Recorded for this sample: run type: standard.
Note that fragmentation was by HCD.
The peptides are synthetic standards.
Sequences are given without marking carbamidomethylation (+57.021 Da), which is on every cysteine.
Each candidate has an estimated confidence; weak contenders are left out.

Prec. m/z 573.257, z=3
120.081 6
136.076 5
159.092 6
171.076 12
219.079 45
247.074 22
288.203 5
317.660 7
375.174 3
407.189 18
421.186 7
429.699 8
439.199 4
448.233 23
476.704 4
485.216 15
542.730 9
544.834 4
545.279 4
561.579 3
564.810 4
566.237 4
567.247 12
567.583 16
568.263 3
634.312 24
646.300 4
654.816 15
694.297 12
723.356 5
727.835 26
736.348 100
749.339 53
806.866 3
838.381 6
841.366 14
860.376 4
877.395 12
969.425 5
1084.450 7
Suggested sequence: DMYRQFQDWCLR [99%]
Elemental formula: C75H108N22O21S2
Calculated monoisotopic mass: 1716.7501 Da
Bonds covered: 9 of 11
Fragment assignments:
m/z 120.081: imm(F)
m/z 136.076: imm(Y)
m/z 159.092: imm(W)
m/z 219.079: a2
m/z 247.074: b2
m/z 288.203: y2
m/z 317.660: y4++
m/z 375.174: y5++
m/z 421.186: b6++
m/z 439.199: y6++
m/z 448.233: y3
m/z 476.704: b7-NH3++
m/z 485.216: b7++
m/z 542.730: b8++
m/z 566.237: b4
m/z 567.247: parent-H2O+++
m/z 567.583: parent-NH3+++
m/z 634.312: y4
m/z 646.300: y9-NH3++
m/z 654.816: y9++
m/z 694.297: b5
m/z 727.835: y10-NH3++
m/z 736.348: y10++
m/z 749.339: y5
m/z 841.366: b6
m/z 860.376: y6-NH3
m/z 877.395: y6
m/z 969.425: b7
m/z 1084.450: b8